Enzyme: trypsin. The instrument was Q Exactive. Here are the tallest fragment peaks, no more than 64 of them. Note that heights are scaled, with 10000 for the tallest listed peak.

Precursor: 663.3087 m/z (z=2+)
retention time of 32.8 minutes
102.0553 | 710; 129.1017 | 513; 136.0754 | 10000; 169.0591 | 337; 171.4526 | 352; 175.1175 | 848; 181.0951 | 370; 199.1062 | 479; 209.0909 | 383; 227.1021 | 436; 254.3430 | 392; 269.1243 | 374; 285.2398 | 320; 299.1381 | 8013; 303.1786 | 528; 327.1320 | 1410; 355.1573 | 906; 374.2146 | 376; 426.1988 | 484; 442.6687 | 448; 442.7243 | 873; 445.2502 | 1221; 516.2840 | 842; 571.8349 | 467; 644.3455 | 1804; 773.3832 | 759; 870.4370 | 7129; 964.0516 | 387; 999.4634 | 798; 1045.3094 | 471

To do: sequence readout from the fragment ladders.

Precursor m/z 663.3087, charge 2+, neutral mass 1324.603 Da.

Start at 19.018 (water plus a proton) and follow the y series from the C-terminus:
y1 175.1175: +156.0997 = R
y2 303.1786: +128.0611 = Q
y3 374.2146: +71.0360 = A
y4 445.2502: +71.0356 = A
y5 516.2840: +71.0338 = A
y6 644.3455: +128.0615 = Q
y7 773.3832: +129.0377 = E
y8 870.4370: +97.0538 = P
y9 999.4634: +129.0264 = E
Last y ion to whole peptide (MH+): 326.15 = residues not identified by this step

The steps fix [326.15]EPEQAAAQR, where a mass stands for residues that they leave open.

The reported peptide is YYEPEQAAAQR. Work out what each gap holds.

YY weighs 326.127, for the gap of 326.15.
Total: 1324.605 Da calculated, 1324.603 Da from the precursor.

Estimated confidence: very high
What each peak is:
ion	m/z
Imm-E	102.0553
Imm-Y	136.0754
y1	175.1175
internal EP-CO	199.1062
internal EP-H2O	209.0909
internal EP	227.1021
a2	299.1381
y2	303.1786
b2	327.1320
internal PEQ	355.1573
y3	374.2146
internal PEQA	426.1988
y4	445.2502
y5	516.2840
y6	644.3455
y7	773.3832
y8	870.4370
y9	999.4634